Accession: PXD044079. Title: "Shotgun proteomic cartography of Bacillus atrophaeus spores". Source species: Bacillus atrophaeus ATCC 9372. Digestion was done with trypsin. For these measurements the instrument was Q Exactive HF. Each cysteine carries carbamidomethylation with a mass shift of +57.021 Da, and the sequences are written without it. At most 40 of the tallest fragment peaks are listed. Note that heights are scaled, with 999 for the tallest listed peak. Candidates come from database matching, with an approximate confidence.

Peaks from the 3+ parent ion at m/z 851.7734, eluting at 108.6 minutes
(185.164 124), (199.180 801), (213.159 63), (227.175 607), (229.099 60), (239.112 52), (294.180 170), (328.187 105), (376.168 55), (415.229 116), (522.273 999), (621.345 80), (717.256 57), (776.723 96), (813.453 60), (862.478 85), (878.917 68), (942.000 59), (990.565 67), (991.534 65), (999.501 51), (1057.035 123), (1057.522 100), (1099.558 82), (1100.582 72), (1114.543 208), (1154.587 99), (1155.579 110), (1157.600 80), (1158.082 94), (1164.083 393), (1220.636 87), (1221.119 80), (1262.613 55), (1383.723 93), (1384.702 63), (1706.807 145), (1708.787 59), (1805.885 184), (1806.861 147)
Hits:
1. ILVDDDEELKTKYEQLVPMFK [99%]
PTMs: none; Elemental formula: C116H185N25O37S; Theoretical neutral mass: 2552.3084 Da; Error: -3.9 ppm; Explained intensity: 73%; Cleavages seen: 13 of 20; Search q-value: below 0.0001; Source protein: Ribonuclease R (rnr, A0ABM5M0Y5); Protein positions: 377-397; Residues the ladder does not order: E7-K10, T11-K12, Q15-L16, P18-M19, F20-K21
Peaks accounted for:
y2	294.180
y4	522.273
y5	621.345
y7	862.478
y8	991.534
y9	1154.587
y11	1383.723
y15++	942.000
y16++	999.501
y17++	1057.035
y18++	1114.543
y19++	1164.083
y20++	1220.636
b2	227.175
y19-NH3++	1155.579
a2	199.180
LV-CO internal	185.164
LV internal	213.159
PM internal	229.099
LVD internal	328.187
PMF internal	376.168